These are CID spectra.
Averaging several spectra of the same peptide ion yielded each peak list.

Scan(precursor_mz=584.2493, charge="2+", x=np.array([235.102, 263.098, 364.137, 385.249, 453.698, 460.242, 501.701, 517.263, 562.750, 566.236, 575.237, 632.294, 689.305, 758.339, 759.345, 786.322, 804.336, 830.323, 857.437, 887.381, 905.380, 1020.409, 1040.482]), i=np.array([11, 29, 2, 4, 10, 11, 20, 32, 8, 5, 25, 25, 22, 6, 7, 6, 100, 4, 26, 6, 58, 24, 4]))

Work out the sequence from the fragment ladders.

Precursor (2+) at m/z 584.2493: neutral mass 1166.484 Da.

Here is the y series, read from the C-terminus and starting from water plus a proton (19.018):
y 460.242: +441.224 = a gap, not read here
y 517.263: +57.021 = G
y 632.294: +115.031 = D
y 689.305: +57.011 = G
y 804.336: +115.031 = tentatively D
y 905.380: +101.044 = T
y 1020.409: +115.029 = D
Mass difference, last y ion to MH+: 147.08 = F

From these steps alone: FDT<115.031>GDG<441.224>.

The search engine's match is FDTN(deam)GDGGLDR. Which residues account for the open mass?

N(deam) accounts for the 115.031 gap (calc. 115.027).
GLDR accounts for the 441.224 gap (calc. 441.234).
Calculated mass 1166.484 Da; observed 1166.484 Da.

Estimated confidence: 0.99
Fragment annotation:
235.102 a2
263.098 b2
460.242 y4
501.701 y10-H2O^2
517.263 y5
575.237 parent-H2O^2
632.294 y6
689.305 y7
786.322 y8-H2O
804.336 y8
887.381 y9-H2O
905.380 y9
1020.409 y10